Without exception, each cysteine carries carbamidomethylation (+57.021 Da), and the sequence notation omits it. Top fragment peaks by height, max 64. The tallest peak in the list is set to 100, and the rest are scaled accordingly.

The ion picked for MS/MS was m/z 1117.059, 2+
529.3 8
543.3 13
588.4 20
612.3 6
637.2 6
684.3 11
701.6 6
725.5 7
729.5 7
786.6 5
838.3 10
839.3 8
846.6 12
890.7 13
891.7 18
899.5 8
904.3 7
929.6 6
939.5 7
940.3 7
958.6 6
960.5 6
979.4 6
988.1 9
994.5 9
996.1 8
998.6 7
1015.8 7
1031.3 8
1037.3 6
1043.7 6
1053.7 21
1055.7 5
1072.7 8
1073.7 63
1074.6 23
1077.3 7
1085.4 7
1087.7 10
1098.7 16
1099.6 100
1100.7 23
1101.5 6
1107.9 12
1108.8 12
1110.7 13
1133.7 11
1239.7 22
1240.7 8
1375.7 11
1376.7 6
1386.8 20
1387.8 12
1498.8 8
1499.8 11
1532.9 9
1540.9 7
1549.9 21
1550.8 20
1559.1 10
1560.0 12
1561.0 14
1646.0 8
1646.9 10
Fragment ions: y_4 at 588.4; y_5 at 701.6; y_8 at 1053.7; y_9 at 1110.7; y_10 at 1239.7; y_11 at 1386.8; y_12 at 1549.9; y_14++ at 846.6; y_17++ at 996.1; b_7 at 684.3; b_9 at 994.5; b_14 at 1532.9; b_15 at 1646.0; y_10 isotope at 1240.7; y_11 isotope at 1387.8; y_12 isotope at 1550.8
Plausible peptides: {"IELADAAYFEGNTHIYLHR": "very high"}
Modifications: none
Chemical formula: C102H149N27O30
Monoisotopic mass: 2232.0964 Da
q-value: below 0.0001
Source protein: Elongation factor Ts (tsf, U1F3E8)
Position in protein: 132-150
Taxon: Cutibacterium granulosum
Neutral mass: 2232.103 Da

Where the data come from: This sample is of Cutibacterium granulosum DSM 20700 origin. Proteolysis was carried out with trypsin. Instrument: Orbitrap Fusion Lumos (fragmentation by CID). The fragment scans are low resolution (about ±0.5 m/z).